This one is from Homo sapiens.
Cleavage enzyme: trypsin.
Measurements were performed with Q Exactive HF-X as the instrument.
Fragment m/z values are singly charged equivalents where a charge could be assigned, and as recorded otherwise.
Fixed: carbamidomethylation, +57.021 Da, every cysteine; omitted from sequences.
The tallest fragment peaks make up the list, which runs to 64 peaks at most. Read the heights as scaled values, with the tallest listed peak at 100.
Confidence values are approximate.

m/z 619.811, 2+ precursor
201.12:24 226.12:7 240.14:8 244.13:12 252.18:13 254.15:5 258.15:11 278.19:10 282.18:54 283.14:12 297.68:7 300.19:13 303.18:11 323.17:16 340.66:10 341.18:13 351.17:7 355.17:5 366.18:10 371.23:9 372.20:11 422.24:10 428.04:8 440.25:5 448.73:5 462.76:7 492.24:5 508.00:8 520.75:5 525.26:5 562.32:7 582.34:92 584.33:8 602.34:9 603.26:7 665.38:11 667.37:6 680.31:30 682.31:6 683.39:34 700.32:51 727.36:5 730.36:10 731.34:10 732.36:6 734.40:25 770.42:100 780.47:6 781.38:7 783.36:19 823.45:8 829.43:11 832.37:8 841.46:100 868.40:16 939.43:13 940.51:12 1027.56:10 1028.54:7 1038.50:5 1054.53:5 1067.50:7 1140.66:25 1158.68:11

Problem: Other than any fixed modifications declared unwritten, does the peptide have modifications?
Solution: Yes, report phosphorylation on S9.

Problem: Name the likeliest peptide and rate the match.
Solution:
1. LSVASTPIS[Phospho]QR (confident)

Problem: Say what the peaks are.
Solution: {"303.18": "y2", "680.31": "y5", "340.66": "y5^2", "868.40": "y7", "939.43": "y8", "1038.50": "y9", "201.12": "b2", "300.19": "b3", "371.23": "b4", "372.20": "y3-H3PO4", "582.34": "y5-H3PO4", "683.39": "y6-H3PO4", "770.42": "y7-H3PO4", "841.46": "y8-H3PO4", "1027.56": "y10-H3PO4", "282.18": "b3-H2O", "440.25": "b5-H2O", "240.14": "internal-SVA-H2O", "258.15": "internal-SVA"}

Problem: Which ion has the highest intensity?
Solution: mz=770.42; ion=y7-H3PO4; description=the last 7 residues (STPISQR), charge 1+ after loss of phosphoric acid

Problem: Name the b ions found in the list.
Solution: b2, b3 and b4.